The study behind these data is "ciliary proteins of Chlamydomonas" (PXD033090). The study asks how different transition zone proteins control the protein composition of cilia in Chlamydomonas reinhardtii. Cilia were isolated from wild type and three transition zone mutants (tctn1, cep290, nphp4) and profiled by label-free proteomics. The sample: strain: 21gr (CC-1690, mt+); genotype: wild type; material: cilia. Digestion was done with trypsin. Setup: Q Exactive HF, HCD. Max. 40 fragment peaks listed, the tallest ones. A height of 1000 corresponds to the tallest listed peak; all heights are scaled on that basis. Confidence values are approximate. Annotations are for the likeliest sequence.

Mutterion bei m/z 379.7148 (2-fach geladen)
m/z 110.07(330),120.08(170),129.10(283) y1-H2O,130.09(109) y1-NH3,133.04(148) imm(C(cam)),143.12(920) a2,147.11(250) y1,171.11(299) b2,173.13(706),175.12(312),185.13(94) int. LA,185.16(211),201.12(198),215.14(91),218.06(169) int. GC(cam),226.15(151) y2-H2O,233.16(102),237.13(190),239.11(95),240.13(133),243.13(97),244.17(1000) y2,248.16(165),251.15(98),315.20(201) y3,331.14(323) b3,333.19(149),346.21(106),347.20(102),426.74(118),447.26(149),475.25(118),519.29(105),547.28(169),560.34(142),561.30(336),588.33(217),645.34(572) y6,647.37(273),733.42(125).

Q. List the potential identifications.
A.
#1 IGC(cam)LAPK: 0.99

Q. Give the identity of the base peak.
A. The signal at m/z 244.17 is annotated y2: the last 2 residues (PK), charge 1+.